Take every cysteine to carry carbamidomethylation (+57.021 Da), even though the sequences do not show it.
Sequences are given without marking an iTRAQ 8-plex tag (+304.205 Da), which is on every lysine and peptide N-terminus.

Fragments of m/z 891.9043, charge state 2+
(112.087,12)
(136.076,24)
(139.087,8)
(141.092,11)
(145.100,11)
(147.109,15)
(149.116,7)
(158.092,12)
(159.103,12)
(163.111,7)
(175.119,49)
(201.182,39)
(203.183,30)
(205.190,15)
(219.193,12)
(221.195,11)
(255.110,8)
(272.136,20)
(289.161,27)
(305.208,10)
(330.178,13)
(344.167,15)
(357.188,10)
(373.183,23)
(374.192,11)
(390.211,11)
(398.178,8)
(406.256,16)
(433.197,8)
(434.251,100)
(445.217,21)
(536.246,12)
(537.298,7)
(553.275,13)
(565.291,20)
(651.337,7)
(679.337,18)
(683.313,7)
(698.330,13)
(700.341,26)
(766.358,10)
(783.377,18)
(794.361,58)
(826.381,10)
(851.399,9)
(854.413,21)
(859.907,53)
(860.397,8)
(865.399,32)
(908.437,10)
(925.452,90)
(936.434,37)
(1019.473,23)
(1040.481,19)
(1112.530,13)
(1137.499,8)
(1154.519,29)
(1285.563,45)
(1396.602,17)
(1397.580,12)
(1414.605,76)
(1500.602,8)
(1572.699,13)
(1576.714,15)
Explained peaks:
y1 +R 175.12
y2 +N 289.16
y3 +T 390.21
y4 +Y 553.28
y5 +F 700.34
b1 +E 434.25
b2 +M 565.29
b3 +N 679.34
b4 +D 794.36
b5 +A 865.40
b6 +A 936.43
y1-NH3 158.09
y2-NH3 272.14
y3-NH3 373.18
y4-NH3 536.25
y5-NH3 683.31
y6-CH4SO 783.38
y7-CH4SO 854.41
y8-CH4SO 925.45
y9-CH4SO 1040.48
y10-CH4SO 1154.52
y11-CH4SO 1285.56
b7-CH4SO 1019.47
a1 406.26
a2 537.30
a3 651.34
a6 908.44
precursor-CH4SO(2+) 859.91
imm. R-NH3 112.09
imm. Y 136.08
Possible sequences:
- EMNDAAM(+15.99)FYTNR [99%]
Mods: oxidation on M7
Calculated mass: 1781.8020 Da
Mass error: -4.4 ppm
Intensity explained: 63%
Bonds covered: 11 of 11

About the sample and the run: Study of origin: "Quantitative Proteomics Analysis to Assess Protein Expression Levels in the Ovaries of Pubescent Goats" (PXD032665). Material from Capra hircus was analysed. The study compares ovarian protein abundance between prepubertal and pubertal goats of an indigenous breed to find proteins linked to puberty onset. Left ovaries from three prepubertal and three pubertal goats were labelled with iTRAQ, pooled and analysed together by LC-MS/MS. Conditions of this sample: strain: Anhui white goat; material: ovary; itraq mix: prepubertal and pubertal ovaries. Digestion of the proteins employed trypsin. Spectra were acquired on Q Exactive HF.